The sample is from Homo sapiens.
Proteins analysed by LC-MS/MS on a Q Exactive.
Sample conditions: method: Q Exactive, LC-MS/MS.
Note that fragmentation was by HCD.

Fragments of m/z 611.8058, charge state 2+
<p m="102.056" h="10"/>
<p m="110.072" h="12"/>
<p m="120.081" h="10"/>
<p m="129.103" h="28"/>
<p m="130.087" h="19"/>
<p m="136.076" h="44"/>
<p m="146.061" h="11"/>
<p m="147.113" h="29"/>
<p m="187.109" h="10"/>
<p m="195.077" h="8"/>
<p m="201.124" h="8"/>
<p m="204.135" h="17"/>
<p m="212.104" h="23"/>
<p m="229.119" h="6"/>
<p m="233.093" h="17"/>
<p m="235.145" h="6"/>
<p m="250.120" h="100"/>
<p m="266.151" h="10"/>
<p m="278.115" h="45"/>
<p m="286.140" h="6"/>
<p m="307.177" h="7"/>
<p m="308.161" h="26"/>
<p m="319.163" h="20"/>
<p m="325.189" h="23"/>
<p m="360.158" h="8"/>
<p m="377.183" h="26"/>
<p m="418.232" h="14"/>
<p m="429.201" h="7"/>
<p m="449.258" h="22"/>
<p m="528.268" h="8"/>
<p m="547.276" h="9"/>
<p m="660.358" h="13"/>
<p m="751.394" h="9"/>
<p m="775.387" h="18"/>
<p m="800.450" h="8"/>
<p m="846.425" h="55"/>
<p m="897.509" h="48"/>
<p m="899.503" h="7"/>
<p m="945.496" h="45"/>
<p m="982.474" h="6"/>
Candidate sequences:
- NYVADIEVDGK - 0.99
Modified residues: none | Monoisotopic mass: 1221.5877 Da | Bonds covered: 9 of 10 | Precursor neutral mass: 1221.597 Da | Order not shown by the fragments: N1-Y2
Peaks accounted for: {"147.113": "y1", "204.135": "y2", "319.163": "y3", "418.232": "y4", "547.276": "y5", "660.358": "y6", "775.387": "y7", "846.425": "y8", "945.496": "y9", "278.115": "b2", "377.183": "b3", "129.103": "y1-H2O", "130.087": "y1-NH3", "187.109": "y2-NH3", "360.158": "b3-NH3", "250.120": "a2", "201.124": "internal DI-CO", "229.119": "internal DI", "286.140": "internal VAD", "429.201": "internal ADIE", "102.056": "E immonium", "136.076": "Y immonium"}